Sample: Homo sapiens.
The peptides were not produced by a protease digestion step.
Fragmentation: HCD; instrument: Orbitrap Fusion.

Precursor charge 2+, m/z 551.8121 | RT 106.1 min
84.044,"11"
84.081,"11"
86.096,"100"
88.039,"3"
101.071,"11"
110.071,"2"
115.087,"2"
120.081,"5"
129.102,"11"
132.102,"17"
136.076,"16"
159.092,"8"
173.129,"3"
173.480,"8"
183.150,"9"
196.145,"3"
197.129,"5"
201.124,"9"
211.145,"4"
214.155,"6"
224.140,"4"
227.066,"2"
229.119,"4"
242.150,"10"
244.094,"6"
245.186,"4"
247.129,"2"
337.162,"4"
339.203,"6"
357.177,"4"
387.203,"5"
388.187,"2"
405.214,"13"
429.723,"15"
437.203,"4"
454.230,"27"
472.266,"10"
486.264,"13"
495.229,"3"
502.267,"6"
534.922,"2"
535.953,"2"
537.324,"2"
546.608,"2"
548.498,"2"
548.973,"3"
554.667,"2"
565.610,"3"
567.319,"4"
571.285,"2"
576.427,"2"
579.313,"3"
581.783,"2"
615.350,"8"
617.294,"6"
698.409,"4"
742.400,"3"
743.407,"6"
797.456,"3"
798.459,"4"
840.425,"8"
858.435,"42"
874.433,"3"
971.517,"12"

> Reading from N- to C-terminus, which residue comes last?
Leucine or isoleucine (L/I)

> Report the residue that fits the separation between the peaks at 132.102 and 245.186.
Observed 113.084, residue mass 113.084, matched to leucine or isoleucine (L/I).

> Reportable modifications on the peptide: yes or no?
The answer is no.

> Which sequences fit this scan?
- QLYPLQDIL 99%

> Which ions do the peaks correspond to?
132.102 y1
245.186 y2
698.409 y6
242.150 b2
405.214 b3
502.267 b4
615.350 b5
743.407 b6
858.435 b7
971.517 b8
224.140 b2-H2O
387.203 b3-H2O
388.187 b3-NH3
840.425 b7-H2O
101.071 a1
214.155 a2
183.150 PL-CO internal
201.124 DI-CO internal
211.145 PL internal
229.119 DI internal
244.094 QD internal
339.203 PLQ internal
357.177 LQD internal
454.230 PLQD internal
84.044 Q-NH3 immonium
86.096 L/I immonium
88.039 D immonium
136.076 Y immonium

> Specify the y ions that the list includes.
y1, y2 and y6.

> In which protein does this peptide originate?
Nardilysin (NRDC, O43847), residues 573 to 581.

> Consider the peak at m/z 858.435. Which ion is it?
Identity of m/z 858.435: b7 - the first 7 residues (QLYPLQD), charge 1+.

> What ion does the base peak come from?
That peak, m/z 86.096, is L/I immonium: the immonium ion of leucine or isoleucine.